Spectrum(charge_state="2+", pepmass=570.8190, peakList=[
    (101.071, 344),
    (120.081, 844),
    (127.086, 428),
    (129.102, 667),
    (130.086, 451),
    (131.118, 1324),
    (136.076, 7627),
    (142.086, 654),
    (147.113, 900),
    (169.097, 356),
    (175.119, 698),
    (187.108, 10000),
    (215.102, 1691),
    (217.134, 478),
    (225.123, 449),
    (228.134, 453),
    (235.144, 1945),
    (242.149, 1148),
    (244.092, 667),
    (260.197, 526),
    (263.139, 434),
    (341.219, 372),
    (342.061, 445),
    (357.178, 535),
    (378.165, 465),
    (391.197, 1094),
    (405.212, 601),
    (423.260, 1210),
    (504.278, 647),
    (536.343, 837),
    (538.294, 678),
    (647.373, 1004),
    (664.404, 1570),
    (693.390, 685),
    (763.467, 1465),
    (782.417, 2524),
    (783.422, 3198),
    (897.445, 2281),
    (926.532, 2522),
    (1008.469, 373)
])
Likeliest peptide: DVYVQLYLK (near certain)
Modifications: none | Monoisotopic mass: 1139.6227 Da | Explained intensity: 70% | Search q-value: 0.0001 | Residues whose order the peaks leave open: D1-V2
Annotated peaks: immonium Q (101.071), y1-H2O (129.102), y1-NH3 (130.086), immonium Y (136.076), y1 (147.113), a2 (187.108), b2 (215.102), VQ internal (228.134), VY-CO internal (235.144), QL internal (242.149), y2 (260.197), VY internal (263.139), VQL internal (341.219), b3 (378.165), YVQ internal (391.197), QLY internal (405.212), y3 (423.260), YVQL internal (504.278), y4 (536.343), y5-NH3 (647.373), y5 (664.404), y6 (763.467), y7 (926.532)

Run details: The sample was prepared from Danio rerio. Sample details: material: larval heads. For digestion, trypsin was used. Instrument of acquisition: Q Exactive. Fragment m/z values are singly charged equivalents where a charge could be assigned, and as recorded otherwise.